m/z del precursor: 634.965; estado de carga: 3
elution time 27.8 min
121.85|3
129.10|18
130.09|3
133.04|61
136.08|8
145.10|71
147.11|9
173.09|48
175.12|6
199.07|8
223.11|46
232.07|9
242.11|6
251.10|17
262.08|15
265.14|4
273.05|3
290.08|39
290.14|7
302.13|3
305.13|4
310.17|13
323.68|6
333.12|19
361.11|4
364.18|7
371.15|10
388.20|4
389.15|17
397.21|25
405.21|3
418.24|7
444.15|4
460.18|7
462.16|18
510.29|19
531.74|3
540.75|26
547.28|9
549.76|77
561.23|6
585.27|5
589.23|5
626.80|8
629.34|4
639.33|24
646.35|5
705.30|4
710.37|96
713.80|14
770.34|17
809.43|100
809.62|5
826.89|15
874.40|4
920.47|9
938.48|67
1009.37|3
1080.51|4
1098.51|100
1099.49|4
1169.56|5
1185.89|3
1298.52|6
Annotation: 175.12 y1 +R; 290.14 y2 +D; 418.24 y3 +K; 547.28 y4 +E; 646.35 y5 +V; 323.68 y5^2; 388.20 y6^2 +E; 1298.52 y10; 713.80 y11^2 +K; 770.34 y12^2 +L; 826.89 y13^2 +L; 251.10 b2 +SY; 364.18 b3 +L; 265.14 y4-H2O^2; 705.30 y11-NH3^2; 223.11 a2; 136.08 immonium Y
Best match: SYLLKNEEC(+47.98)EVEKDR
Confidence: 0.65
Other contenders: anything else [0.35]

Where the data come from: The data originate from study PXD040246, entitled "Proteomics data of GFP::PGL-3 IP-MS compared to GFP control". The sample was obtained from Caenorhabditis elegans. Recorded for this sample: material: embryos; treatment: heat stress (26 °C); extract: GFP-Trap immunoprecipitation. Cleaved with trypsin. For these measurements the instrument was Orbitrap Exploris 480 and fragmentation was done by HCD.